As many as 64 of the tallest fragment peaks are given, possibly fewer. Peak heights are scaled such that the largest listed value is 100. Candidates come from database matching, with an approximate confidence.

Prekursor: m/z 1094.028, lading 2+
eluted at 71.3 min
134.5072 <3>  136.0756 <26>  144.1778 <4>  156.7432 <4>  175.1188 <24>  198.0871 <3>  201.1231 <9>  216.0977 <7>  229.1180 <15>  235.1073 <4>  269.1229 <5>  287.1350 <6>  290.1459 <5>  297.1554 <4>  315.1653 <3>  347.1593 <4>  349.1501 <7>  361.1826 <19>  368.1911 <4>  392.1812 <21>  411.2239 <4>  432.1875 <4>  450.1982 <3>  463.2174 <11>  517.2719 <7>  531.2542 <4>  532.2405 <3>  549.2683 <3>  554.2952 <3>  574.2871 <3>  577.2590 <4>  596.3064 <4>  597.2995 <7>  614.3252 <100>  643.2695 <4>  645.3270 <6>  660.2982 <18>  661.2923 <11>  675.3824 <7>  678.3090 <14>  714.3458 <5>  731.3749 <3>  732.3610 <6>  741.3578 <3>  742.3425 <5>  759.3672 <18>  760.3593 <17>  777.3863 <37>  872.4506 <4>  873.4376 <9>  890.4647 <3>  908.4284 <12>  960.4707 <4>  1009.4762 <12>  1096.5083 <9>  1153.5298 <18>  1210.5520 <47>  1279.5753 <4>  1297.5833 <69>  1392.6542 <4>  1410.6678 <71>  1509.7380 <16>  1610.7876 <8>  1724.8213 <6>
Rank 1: GSAHGDLDELKSSLVSETEGR (80%)
Measured neutral mass: 2186.041 Da
Assignments:
ion	m/z
y1	175.1188
b3-H2O	198.0871
int. SL	201.1231
b3	216.0977
int. DL	229.1180
y3	361.1826
y6-H2O	660.2982
y6	678.3090
y7-H2O	759.3672
y7-NH3	760.3593
y7	777.3863
y8-H2O	872.4506
y8-NH3	873.4376
y8	890.4647
y9-NH3	960.4707
b12	1210.5520
b13-H2O	1279.5753
b13	1297.5833
b14-H2O	1392.6542
b14	1410.6678
b15	1509.7380

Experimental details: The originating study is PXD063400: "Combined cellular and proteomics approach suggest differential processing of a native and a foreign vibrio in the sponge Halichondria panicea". Sample conditions: organism: Halichondria panicea; material: dissociated sponge cells. Protease: trypsin. Precursors were fragmented using HCD; instrument: Q Exactive Plus.